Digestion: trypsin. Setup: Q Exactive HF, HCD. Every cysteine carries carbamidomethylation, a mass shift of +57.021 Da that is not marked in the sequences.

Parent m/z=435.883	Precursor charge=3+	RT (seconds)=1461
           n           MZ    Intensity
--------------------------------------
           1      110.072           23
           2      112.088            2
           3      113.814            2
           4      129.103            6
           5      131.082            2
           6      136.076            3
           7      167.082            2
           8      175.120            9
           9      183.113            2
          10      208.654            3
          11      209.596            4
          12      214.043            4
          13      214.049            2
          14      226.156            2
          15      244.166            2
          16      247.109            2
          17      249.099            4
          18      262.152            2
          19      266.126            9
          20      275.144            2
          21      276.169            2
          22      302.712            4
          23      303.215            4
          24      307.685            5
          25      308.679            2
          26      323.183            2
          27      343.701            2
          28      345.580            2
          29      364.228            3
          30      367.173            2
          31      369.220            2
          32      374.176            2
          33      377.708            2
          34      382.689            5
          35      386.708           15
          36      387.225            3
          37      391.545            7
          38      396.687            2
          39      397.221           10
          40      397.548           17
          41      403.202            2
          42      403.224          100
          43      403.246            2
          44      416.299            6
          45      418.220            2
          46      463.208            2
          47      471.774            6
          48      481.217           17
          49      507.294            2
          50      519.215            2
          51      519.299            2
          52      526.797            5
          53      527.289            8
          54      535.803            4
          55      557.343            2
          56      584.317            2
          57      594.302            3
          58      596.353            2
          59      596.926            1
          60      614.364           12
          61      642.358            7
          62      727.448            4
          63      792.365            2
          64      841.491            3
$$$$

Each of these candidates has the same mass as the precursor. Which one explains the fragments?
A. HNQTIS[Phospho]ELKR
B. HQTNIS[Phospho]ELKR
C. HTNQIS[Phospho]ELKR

Candidate B.

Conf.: very high
Marked peaks: [(403.224, "precursor-H3PO4+++"), (110.072, "immonium H"), (481.217, "b4"), (614.364, "y5-H3PO4"), (175.120, "y1"), (266.126, "b2"), (471.774, "y8-H3PO4++"), (416.299, "y3"), (307.685, "y5-H3PO4++"), (535.803, "y9-H3PO4++"), (249.099, "b2-NH3"), (303.215, "y2"), (727.448, "y6-H3PO4"), (364.228, "y6-H3PO4++"), (594.302, "b5"), (841.491, "y7-H3PO4"), (208.654, "y3++"), (112.088, "immonium R-NH3"), (396.687, "b7-H3PO4++"), (463.208, "b4-H2O"), (367.173, "b3"), (792.365, "b7-H3PO4")]